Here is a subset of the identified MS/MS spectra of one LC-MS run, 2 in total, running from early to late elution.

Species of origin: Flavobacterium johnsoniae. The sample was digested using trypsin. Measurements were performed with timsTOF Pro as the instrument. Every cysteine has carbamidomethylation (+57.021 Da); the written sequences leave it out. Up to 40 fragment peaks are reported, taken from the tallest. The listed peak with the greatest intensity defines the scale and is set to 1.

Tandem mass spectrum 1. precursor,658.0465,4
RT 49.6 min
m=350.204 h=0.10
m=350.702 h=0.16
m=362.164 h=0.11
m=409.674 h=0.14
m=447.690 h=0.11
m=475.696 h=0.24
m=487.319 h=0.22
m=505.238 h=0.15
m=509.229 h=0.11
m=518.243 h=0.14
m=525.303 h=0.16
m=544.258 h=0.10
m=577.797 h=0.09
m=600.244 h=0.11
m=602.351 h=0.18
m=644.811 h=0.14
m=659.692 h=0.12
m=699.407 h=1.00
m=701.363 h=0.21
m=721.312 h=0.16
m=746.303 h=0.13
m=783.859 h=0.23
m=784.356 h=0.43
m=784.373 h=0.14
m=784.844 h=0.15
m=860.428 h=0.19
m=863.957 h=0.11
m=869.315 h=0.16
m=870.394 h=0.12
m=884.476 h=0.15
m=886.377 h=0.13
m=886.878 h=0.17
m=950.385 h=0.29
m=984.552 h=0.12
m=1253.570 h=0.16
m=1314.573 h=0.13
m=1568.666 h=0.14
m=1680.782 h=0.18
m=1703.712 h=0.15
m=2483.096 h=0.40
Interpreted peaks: 487.319 is y5, 602.351 is y6 +D, 699.407 is y7 +P, 350.204 is y7++, 644.811 is y12++, 783.859 is y14++ +YD, 505.238 is b5, 721.312 is b7 +TD, 950.385 is b10 +GDG, 475.696 is b10++, 2483.096 is b24, 784.356 is y14++ isotope
Proposed peptide: FGGKDTDGDGIYDKDDACPDVAGLK
Match probability: 90%
Mods: only the fixed ones
Elemental formula: C111H169N29O43S
Monoisotopic mass: 2628.1650 Da
Share of listed intensity explained: 48%
Neutral mass: 2628.157 Da

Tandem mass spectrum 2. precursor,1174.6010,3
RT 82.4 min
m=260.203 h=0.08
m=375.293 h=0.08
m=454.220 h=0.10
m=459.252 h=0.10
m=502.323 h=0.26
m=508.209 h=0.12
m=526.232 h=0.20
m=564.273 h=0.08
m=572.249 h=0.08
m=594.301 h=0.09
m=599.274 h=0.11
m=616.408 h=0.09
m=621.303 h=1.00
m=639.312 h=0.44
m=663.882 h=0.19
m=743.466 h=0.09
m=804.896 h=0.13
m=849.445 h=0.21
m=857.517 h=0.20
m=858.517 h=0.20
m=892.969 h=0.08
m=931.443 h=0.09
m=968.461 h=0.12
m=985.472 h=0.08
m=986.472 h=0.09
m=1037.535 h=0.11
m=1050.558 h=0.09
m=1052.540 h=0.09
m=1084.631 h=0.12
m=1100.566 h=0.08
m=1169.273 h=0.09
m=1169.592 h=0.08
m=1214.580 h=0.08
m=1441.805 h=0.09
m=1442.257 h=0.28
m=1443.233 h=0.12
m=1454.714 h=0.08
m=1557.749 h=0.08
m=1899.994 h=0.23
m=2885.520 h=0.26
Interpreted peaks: 502.323 is y4, 743.466 is y6 +QI, 857.517 is y7 +N, 1084.631 is y9 +NL, 663.882 is y11++ +LE, 1441.805 is y12 +D, 892.969 is y15++ +DDI, 1442.257 is y26++, 526.232 is b5, 639.312 is b6 +I, 849.445 is b8 +PL, 1037.535 is b10 +TS, 508.209 is b5-H2O, 621.303 is b6-H2O, 858.517 is y7 isotope
Proposed peptide: AFYGSIPLTSGNSETVIDDIDLENLNQIEIIK
Match probability: 90%
Mods: none
Elemental formula: C156H249N37O55
Monoisotopic mass: 3520.7825 Da
Share of listed intensity explained: 58%
Protein match: Iron complex outermembrane recepter protein (SAMN05444388_103414, A0A1M5LCE9)
Residues: 114-145
Neutral mass: 3520.781 Da